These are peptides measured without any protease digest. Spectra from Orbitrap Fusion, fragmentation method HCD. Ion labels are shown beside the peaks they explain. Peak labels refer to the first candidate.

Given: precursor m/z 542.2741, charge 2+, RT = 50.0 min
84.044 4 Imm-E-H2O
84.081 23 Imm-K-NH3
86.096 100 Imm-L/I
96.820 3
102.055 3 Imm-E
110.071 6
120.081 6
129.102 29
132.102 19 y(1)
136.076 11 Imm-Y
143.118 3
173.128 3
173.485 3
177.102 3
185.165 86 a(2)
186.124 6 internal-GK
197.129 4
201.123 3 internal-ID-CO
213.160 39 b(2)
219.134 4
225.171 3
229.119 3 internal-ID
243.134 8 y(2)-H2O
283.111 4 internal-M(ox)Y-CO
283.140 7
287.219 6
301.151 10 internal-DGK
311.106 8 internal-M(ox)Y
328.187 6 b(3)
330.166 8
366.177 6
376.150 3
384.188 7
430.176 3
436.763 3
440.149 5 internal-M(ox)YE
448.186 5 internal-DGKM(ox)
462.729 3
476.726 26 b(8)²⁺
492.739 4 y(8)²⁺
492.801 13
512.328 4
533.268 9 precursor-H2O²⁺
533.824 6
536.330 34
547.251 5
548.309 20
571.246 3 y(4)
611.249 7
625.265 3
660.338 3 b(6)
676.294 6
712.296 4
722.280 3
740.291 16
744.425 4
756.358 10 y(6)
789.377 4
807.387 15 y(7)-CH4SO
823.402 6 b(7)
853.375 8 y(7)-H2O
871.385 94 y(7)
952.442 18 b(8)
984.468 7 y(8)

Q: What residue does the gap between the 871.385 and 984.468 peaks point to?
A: Taking the difference yields 113.083, in agreement with leucine or isoleucine (L/I), residue mass 113.084.

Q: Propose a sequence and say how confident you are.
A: VIDGKM(ox)YEL
Confidence: 0.99

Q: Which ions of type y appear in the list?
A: y1, y4, y6, y7 and y8.

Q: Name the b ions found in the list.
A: b2, b3, b6, b7 and b8.